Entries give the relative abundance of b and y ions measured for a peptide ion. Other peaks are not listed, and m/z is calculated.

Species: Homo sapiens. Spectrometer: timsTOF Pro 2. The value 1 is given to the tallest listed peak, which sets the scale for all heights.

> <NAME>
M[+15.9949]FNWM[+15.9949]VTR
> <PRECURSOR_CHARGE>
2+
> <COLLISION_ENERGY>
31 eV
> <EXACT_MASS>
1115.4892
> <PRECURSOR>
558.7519
     mass abundance annotation
  276.167     0.443        y2
  295.111     0.672        b2
  375.235     0.473        y3
  409.154     0.649        b3
  522.270     0.802        y4
  595.233     0.267        b4
  708.350     0.198        y5
  742.269     0.336        b5
  822.393     1.000        y6
  969.461     0.229        y7
END

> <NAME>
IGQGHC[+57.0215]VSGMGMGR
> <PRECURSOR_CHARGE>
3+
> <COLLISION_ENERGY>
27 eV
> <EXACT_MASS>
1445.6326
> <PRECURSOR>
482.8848
     mass abundance annotation
  232.140     0.265        y2
  363.181     0.504        y3
  420.195     0.416      b8++
  420.202     0.916        y4
  477.701     0.372      y9++
  493.252     0.283        b5
  546.231     0.305     y10++
  551.243     0.274        y5
  574.742     0.336     y11++
  608.257     0.283     b12++
  608.264     0.257        y6
  638.771     0.624     y12++
  653.282     0.310        b6
  667.282     1.000     y13++
  695.296     0.376        y7
  752.351     0.049        b7
  794.365     0.319        y8
  839.383     0.190        b8
  896.404     0.106        b9
  954.395     0.345        y9
 1027.445     0.102       b10
 1091.454     0.407       y10
END

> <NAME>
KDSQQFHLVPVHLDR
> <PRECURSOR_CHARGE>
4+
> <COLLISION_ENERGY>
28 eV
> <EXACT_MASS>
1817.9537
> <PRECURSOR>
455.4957
     mass abundance annotation
  270.648     0.090      y4++
  290.146     0.241        y2
  367.677     0.507      b6++
  368.709     0.237      y6++
  403.230     1.000        y3
  436.206     0.388      b7++
  459.220     0.248        b4
  492.749     0.216      b8++
  540.289     0.899        y4
  543.314     0.201      y9++
  616.849     0.313     y10++
  639.357     0.331        y5
  734.347     0.097        b6
  736.410     0.385        y6
  788.423     0.302     y13++
  835.478     0.374        y7
  871.406     0.299        b7
  948.562     0.122        y8
END

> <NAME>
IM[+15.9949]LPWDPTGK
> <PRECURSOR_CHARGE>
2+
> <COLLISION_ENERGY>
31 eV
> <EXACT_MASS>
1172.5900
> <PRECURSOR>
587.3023
     mass abundance annotation
  261.127     0.490        b2
  374.211     0.384        b3
  402.235     0.596        y4
  517.262     0.601        y5
  703.341     0.167        y6
  772.370     0.263        b6
  800.394     1.000        y7
  913.478     0.520        y8
  970.470     0.056        b8
 1060.513     0.354        y9
END

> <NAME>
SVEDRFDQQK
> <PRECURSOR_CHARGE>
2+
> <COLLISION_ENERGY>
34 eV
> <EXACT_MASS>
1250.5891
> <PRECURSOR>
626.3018
     mass abundance annotation
  275.171     0.426        y2
  403.230     0.315        y3
  431.177     0.187        b4
  518.257     0.207        y4
  587.278     0.308        b5
  665.325     0.164        y5
  734.347     0.177        b6
  821.426     0.033        y6
  849.374     1.000        b7
  936.453     0.131        y7
  977.432     0.249        b8
 1065.496     0.200        y8
 1105.491     0.649        b9
 1164.564     0.154        y9
END

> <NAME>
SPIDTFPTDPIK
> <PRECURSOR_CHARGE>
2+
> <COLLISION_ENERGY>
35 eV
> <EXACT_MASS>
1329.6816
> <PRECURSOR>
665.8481
     mass abundance annotation
  298.176     0.152        b3
  357.250     0.320        y3
  413.203     0.562        b4
  514.251     0.197        b5
  661.319     0.376        b6
  670.377     1.000        y6
  817.445     0.461        y7
  918.493     0.281        y8
  974.447     0.129        b9
 1033.520     0.292        y9
 1146.604     0.371       y10
END

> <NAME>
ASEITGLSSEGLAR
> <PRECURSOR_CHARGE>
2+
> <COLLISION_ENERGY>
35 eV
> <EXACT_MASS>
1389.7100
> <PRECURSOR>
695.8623
     mass abundance annotation
  288.119     0.580        b3
  416.262     0.176        y4
  502.251     0.352        b5
  632.336     0.342        y6
  672.356     0.383        b7
  719.368     1.000        y7
  832.452     0.067        y8
  889.474     0.896        y9
  990.521     0.181       y10
 1103.605     0.378       y11
END

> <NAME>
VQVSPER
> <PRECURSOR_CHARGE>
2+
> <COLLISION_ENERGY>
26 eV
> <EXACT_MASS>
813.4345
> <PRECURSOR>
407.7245
     mass abundance annotation
  304.162     0.177        y2
  327.203     0.062        b3
  401.214     0.051        y3
  488.246     0.290        y4
  587.315     1.000        y5
  640.330     0.134        b6
  715.373     0.202        y6
END

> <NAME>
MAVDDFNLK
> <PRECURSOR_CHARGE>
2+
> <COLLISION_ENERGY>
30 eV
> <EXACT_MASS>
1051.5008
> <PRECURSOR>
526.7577
     mass abundance annotation
  203.085     0.423        b2
  374.240     0.295        y3
  521.308     0.344        y4
  636.335     0.123        y5
  679.276     0.308        b6
  751.362     0.612        y6
  850.430     1.000        y7
  921.468     0.647        y8
END

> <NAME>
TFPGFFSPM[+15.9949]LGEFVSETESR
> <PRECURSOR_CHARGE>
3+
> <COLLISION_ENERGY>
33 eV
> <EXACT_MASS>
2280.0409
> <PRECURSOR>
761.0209
     mass abundance annotation
  391.194     0.298        y3
  477.730     0.586      y8++
  492.241     0.712        y4
  550.266     0.151        b5
  570.762     0.278     y10++
  621.284     0.444        y5
  627.304     0.444     y11++
  697.334     0.323        b6
  708.316     1.000        y6
  749.348     0.455     y13++
  784.366     0.581        b7
  792.864     0.344     y14++
  807.384     0.192        y7
  954.453     0.621        y8
 1016.970     0.247     y18++
 1028.455     0.263        b9
 1083.495     0.389        y9
 1140.517     0.344       y10
 1198.560     0.051       b11
 1253.601     0.283       y11
 1327.603     0.444       b12
END